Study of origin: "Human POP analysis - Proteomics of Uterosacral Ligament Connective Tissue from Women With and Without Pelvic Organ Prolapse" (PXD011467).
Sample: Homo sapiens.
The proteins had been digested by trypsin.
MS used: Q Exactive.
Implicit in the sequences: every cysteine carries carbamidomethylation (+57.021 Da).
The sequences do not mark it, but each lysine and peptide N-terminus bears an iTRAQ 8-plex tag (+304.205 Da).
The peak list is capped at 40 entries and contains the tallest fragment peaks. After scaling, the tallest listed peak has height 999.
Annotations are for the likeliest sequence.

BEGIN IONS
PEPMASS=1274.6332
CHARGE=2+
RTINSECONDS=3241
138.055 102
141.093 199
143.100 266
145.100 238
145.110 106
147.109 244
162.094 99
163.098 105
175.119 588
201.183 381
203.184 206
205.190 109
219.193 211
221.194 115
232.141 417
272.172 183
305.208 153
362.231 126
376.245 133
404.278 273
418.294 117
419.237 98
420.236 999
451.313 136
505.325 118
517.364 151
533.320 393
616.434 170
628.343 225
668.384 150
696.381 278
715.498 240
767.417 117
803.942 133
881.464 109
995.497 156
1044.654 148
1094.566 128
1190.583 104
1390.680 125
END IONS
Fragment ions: {"420.236": "b(1)", "175.119": "y(1)", "533.320": "b(2)", "696.381": "b(3)", "628.343": "y(6)", "995.497": "b(6)", "305.208": "intact tag", "668.384": "a(3)", "1094.566": "b(7)", "1390.680": "y(14)-64", "505.325": "a(2)", "767.417": "b(4)", "881.464": "b(5)"}
Best hit: DLYANNVLSGGTTM[Oxidation]YPGIADR, 90%
Modified residues: oxidation on M14; Chemical formula: C103[13C]7H174N29[15N]O37S; Calculated mass: 2547.2582 Da; Error: -2.5 ppm; Explained intensity: 42%; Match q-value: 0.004; Order taken from the database: L8-Y15, P16-D20